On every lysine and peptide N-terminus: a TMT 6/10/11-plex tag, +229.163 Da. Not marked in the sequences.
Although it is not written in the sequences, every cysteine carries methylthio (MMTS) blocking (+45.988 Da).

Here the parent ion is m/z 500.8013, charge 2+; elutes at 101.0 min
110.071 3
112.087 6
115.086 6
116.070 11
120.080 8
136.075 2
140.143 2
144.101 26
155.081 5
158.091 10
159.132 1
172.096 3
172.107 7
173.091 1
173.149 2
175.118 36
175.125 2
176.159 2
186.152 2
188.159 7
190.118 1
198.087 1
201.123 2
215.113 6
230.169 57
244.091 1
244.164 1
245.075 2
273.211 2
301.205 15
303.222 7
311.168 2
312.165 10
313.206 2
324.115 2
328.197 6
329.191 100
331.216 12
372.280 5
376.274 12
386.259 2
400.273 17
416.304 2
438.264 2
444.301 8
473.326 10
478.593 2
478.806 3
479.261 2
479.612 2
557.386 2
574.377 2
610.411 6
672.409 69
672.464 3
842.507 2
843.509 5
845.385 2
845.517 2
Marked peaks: 112.09 is imm. R-NH3, 155.08 is internal-PG, 158.09 is y1-NH3, 175.12 is y1, 215.11 is y2-NH3, 230.17 is cleaved tag, 303.22 is a1, 312.17 is y3-NH3, 329.19 is y3, 331.22 is b1, 416.30 is a2, 444.30 is b2, 557.39 is b3, 672.41 is b4
Suggested sequence: TLLDPGR
Posterior probability: 75%
Next best: anything else (25%)

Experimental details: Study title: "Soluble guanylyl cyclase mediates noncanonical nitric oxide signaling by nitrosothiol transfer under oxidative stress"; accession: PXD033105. Organisms in this study: Mus musculus and Rattus norvegicus. Digestion protease: trypsin. The experiment used Q Exactive HF as its mass spectrometer.